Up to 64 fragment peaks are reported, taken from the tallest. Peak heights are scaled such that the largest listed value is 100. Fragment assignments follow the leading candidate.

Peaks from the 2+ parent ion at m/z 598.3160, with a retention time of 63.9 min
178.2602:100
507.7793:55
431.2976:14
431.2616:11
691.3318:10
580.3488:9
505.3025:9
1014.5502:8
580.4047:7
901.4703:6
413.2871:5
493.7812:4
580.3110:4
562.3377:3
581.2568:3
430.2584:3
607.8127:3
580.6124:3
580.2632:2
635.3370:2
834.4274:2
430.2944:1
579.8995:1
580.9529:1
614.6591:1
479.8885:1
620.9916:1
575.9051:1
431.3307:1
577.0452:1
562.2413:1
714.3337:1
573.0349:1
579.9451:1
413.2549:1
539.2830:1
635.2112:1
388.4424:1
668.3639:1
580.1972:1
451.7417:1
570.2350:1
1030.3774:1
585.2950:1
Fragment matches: 505.3025: y_4; 507.7793: b_8++; 668.3639: y_5; 691.3318: b_5; 901.4703: b_7; 1014.5502: b_8
What it could be:
  GRWQYPLIY | 0.99
Elemental formula: C59H82N14O13
Precursor error: -0.9 ppm
Intensity explained: 31%
Bond coverage: 4 of 8
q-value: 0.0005
Source protein: Sphingosine-1-phosphate phosphatase 1 (SGPP1, Q9BX95)
Protein positions: 225-233
Organism: Homo sapiens
Neutral mass: 1194.617 Da
Stretches of unproven order: G1-Q4, P6-L7

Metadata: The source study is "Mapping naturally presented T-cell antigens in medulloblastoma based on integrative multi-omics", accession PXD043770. Sampled organism(s): Homo sapiens. Conditions of this sample: material: brain tumor tissue; clinical group: medulloblastoma; extract: HLA class I immunoprecipitation (W6/32). Peptides analyzed as is, no protease digest. Acquired on Orbitrap Fusion Lumos with CID.